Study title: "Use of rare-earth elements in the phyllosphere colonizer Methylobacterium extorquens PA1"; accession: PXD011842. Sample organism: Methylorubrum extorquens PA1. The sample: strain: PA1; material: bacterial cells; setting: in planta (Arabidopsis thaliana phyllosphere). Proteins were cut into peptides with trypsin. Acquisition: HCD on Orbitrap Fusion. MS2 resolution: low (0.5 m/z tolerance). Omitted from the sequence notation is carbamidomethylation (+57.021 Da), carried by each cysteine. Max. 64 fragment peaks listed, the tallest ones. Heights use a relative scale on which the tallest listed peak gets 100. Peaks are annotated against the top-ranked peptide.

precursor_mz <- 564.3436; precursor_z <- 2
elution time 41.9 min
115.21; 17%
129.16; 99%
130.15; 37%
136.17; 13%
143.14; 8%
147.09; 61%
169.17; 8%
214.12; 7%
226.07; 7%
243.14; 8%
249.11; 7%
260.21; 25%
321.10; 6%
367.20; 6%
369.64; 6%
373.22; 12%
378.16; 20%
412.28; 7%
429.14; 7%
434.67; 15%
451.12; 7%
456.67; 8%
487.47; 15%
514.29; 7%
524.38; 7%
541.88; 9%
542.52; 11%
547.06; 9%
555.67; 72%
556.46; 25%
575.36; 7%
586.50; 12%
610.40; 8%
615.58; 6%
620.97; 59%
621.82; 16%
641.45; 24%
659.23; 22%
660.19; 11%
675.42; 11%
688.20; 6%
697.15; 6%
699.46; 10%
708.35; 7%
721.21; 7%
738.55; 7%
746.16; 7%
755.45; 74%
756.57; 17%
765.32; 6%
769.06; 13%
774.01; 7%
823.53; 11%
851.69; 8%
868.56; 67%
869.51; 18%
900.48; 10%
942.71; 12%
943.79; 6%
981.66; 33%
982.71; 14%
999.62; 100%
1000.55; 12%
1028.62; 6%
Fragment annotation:
147.09 y1
260.21 y2
373.22 y3
487.47 y4
586.50 y5
699.46 y6
942.71 y9
999.62 y10
243.14 b3
429.14 b5
641.45 b7
755.45 b8
868.56 b9
981.66 b10
129.16 y1-H2O
169.17 b2-NH3
226.07 b3-NH3
412.28 b5-NH3
524.38 b6-H2O
738.55 b8-NH3
514.29 a6
555.67 parent-H2O^2
756.57 b8+i
869.51 b9+i
943.79 y9+i
982.71 b10+i
1000.55 y10+i
Leading candidate: KGGGEIVNLLK
Probability: 99%
Modified residues: none | Formula: C50H90N14O15 | Precursor error: +1.5 ppm | Share of listed intensity explained: 63% | From protein: Malate dehydrogenase (mdh, A9W386) | Protein positions: 217-227 | Species: Methylorubrum extorquens